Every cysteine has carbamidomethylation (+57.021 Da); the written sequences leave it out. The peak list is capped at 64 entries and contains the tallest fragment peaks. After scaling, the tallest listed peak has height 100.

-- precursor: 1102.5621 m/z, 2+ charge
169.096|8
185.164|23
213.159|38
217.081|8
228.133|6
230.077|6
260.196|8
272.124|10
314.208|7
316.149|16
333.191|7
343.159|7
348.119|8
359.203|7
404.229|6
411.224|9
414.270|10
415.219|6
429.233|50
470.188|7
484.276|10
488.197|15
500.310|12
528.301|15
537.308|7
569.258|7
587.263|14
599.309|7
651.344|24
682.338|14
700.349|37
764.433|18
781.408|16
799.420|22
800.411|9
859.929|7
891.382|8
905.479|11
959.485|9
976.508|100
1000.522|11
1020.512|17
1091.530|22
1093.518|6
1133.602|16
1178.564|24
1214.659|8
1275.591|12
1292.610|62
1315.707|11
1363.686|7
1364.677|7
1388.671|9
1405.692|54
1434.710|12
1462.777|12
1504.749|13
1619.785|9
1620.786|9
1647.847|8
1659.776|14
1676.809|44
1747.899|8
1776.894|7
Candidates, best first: {"LVTDVGDVINSDPDINNYLK": "very strong"}
Modifications: none | Molecular formula: C96H154N24O35 | Calculated mass: 2203.1008 Da | Precursor mass error: +4.0 ppm | Matched intensity: 72% | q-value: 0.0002 | Neutral mass: 2203.110 Da
Annotation:
mz,ion
976.51,y8
1292.61,y11
1405.69,y12
429.23,b4
1676.81,y15
213.16,b2
700.35,b7
651.34,y5
1178.56,y10
185.16,a2
1091.53,y9
799.42,b8
764.43,y6
781.41,b8-H2O
316.15,int. VTD
528.30,b5
1659.78,y15-NH3
682.34,b7-H2O
1504.75,y13
500.31,a5
1275.59,y11-NH3
272.12,int. DVG
1620.79,y14 M+1
1388.67,y12-NH3
959.49,y8-NH3
1619.79,y14
411.22,b4-H2O
217.08,int. TD
260.20,y2
343.16,int. DIN
314.21,b3
415.22,int. VTDV
228.13,int. IN

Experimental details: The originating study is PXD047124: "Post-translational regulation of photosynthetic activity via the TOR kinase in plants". Organism: Nicotiana benthamiana. Agroinfiltrated leaves; biotin-labelled proteins enriched on streptavidin beads, or GFP-fusions immunoprecipitated with anti-GFP nanobody beads; on-bead or S-trap trypsin digestion; C18 nanoLC, Q Exactive Plus positive mode, top-10 DDA. Enzymatic digestion was performed using trypsin. Peptides were fragmented with HCD.